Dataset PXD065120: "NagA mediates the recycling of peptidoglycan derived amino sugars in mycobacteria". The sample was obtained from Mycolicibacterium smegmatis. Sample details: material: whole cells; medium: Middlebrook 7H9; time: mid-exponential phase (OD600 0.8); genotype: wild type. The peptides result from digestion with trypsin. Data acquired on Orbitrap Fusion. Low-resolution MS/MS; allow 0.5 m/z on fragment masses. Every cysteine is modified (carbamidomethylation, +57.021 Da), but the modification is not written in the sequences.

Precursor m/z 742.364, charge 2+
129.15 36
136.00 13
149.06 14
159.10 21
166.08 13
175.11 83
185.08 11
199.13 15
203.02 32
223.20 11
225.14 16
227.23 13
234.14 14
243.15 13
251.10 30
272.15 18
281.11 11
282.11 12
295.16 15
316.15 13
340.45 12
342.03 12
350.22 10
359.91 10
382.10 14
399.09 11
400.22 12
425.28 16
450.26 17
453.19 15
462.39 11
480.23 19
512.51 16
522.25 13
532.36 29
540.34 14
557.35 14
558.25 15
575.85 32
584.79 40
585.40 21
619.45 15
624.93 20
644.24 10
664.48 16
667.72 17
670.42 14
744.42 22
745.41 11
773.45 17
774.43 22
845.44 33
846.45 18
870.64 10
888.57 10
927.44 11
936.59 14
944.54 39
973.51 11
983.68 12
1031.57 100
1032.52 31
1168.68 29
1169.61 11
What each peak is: y9 = 1031.57, a2 or y1 = 175.11, y10++ = 584.79, y8 = 944.54, y7 = 845.44, b2 = 203.02, y10-H2O++ = 575.85, y9 iso1 = 1032.52, y4 = 532.36, y10 = 1168.68, y6 = 744.42, y2-H2O = 272.15, y7 iso1 = 846.45, a4 = 425.28, b4 = 453.19, b5 = 540.34, b5-H2O = 522.25, b3 = 316.15, y10 iso1 = 1169.61, b2-H2O = 185.08, y6 iso1 = 745.41
Best candidate: MALHSVTPDEIDR
Probability: 99%
Modified residues: none
Formula: C62H102N18O22S
Monoisotopic mass: 1482.7137 Da
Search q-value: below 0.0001
Organism: Mycolicibacterium smegmatis